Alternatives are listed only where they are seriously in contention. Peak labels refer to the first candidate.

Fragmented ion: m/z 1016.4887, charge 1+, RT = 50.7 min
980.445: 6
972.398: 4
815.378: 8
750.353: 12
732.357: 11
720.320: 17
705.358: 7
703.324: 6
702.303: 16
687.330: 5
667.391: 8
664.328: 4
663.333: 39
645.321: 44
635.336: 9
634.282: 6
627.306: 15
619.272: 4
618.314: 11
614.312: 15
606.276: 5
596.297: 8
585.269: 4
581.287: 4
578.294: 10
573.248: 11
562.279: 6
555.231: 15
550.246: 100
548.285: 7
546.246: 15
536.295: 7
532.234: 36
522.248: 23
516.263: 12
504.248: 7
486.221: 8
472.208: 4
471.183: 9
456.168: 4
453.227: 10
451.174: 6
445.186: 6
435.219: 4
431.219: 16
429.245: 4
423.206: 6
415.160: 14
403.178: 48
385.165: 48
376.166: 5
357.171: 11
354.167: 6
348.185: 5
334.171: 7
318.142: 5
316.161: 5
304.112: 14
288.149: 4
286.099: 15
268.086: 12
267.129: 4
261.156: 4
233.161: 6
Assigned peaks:
| m/z | ion |
|---|---|
| 267.129 | y2 |
| 354.167 | y3 |
| 614.312 | y5 |
| 304.112 | b3 |
| 403.178 | b4 |
| 550.246 | b5 |
| 663.333 | b6 |
| 750.353 | b7 |
| 596.297 | y5-18 |
| 385.165 | b4-18 |
| 532.234 | b5-18 |
| 645.321 | b6-18 |
| 732.357 | b7-18 |
| 522.248 | a5 |
| 635.336 | a6 |
| 233.161 | int FI-28 |
| 261.156 | int FI |
| 288.149 | int TSV |
| 316.161 | int SVF-18 |
| 334.171 | int SVF |
| 348.185 | int FIS |
| 435.219 | int TSVF |
| 664.328 | b6 isotope |
Match: DTSVFISTF (firm, 99%)
Chemical formula: C47H69N9O16
Error: -4.7 ppm
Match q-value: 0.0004
Protein's organism: Homo sapiens
Residues the ladder does not order: D1-S3, T8-F9

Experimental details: This one is from Homo sapiens. Sample conditions: material: pleural effusion cells; clinical group: epithelioid malignant pleural mesothelioma; extract: HLA class I peptides (W6/32 immunoprecipitation). Undigested sample; no protease applied. Data acquired on Bruker Daltonics timsTOF series.